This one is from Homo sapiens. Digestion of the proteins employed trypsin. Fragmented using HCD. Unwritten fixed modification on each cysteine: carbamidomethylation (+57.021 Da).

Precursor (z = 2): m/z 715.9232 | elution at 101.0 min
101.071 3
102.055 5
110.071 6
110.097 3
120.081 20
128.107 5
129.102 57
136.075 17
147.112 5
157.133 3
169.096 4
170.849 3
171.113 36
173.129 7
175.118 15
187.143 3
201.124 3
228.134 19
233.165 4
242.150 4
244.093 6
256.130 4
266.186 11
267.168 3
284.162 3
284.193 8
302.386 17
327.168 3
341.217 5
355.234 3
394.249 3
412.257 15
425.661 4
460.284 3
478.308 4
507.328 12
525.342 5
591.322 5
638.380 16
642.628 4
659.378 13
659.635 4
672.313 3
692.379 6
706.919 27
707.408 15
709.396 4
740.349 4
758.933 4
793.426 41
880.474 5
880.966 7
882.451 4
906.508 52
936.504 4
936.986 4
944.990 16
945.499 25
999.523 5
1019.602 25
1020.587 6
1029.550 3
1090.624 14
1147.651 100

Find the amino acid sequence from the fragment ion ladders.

Precursor m/z 715.9232 at 2+ works out to 1429.832 Da neutral mass.

y ladder, starting at 19.018 for water plus a proton, read from the C-terminus:
y1 175.118: +156.100 = R
y(n) 460.284: +285.166 = perhaps V + W (order unknown)
y(n) 591.322: +131.038 = M
y(n) 692.379: +101.057 = T
y(n) 793.426: +101.047 = T
y(n) 906.508: +113.082 = L/I
y(n) 1019.602: +113.094 = L/I
y(n) 1090.624: +71.022 = A
y(n) 1147.651: +57.027 = G
From: last y ion; to: whole peptide (MH+); difference: 283.19 = a gap, not read here

The b series is read from the N-terminus and starts from a proton (1.007):
b(n) 284.193: +283.186 = a gap, not read here
b(n) 341.217: +57.024 = G
b(n) 412.257: +71.040 = A
b(n) 525.342: +113.085 = L/I

Reading, N- to C-terminus: [gap 283.186]GALLTTM[gap 285.166]R (unresolved stretches are given as masses). Leu and Ile weigh the same, so both are written L.

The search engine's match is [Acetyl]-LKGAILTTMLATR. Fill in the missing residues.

283.186 = [Acetyl]-LK (calculated 283.190)
285.166 = LAT (calculated 285.169)
Calculated mass 1429.833 Da; observed 1429.832 Da.

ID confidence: 99%
Ions assigned: 175.118 y1 +R | 460.284 y4 +LAT | 591.322 y5 +M | 692.379 y6 +T | 793.426 y7 +T | 906.508 y8 +L | 1019.602 y9 +I | 1090.624 y10 +A | 1147.651 y11 +G | 638.380 y12^2+ +K | 284.193 b2 +[Acetyl]-LK | 341.217 b3 +G | 412.257 b4 +A | 525.342 b5 +I | 266.186 b2-H2O | 267.168 b2-NH3 | 394.249 b4-H2O | 507.328 b5-H2O | 128.107 a1 | 706.919 precursor-H2O^2+ | 707.408 precursor-NH3^2+ | 242.150 internal GAI | 355.234 internal GAIL